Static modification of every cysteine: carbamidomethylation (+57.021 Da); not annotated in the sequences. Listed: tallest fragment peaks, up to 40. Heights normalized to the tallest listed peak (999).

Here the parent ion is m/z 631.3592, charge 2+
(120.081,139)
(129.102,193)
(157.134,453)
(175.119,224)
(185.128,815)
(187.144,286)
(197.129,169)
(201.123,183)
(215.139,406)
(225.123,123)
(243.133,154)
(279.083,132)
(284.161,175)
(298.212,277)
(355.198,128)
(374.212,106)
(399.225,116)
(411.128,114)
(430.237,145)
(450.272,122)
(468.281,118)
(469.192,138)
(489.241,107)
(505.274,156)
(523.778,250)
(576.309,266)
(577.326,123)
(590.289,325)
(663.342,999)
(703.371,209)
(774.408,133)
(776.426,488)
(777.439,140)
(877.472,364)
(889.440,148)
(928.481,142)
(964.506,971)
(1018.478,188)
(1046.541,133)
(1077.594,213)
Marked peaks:
157.13  a2
175.12  y1
185.13  b2
187.14  internal TI-CO
197.13  internal TI-H2O
201.12  internal IS
215.14  internal TI
298.21  b3
430.24  y8-H2O^2
468.28  b5-H2O
505.27  y4
576.31  y5
663.34  y6
776.43  y7
877.47  y8
964.51  y9
1077.59  y10
Proposed peptide: ALISTISATQTR
P(correct): 99%
Close rivals: none found
Modified residues: none
Molecular formula: C53H96N16O19
Share of listed intensity explained: 65%
Bonds covered: 8 of 11
Source protein: Talin-2 (PSYICH_LOCUS14856, A0A9P0D632)
Protein's organism: Psylliodes chrysocephalus
Observed mass: 1260.704 Da
Order not shown by the fragments: A1-L2, T9-T11

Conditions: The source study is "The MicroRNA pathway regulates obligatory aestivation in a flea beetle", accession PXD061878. Source species: Psylliodes chrysocephalus. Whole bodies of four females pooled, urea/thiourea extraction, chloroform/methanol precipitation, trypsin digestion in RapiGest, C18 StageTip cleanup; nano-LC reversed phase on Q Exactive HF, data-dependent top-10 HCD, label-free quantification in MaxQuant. Recorded for this sample: material: whole body, adult females (pool of 4). Digestion enzyme: trypsin. Fragmentation technique: HCD.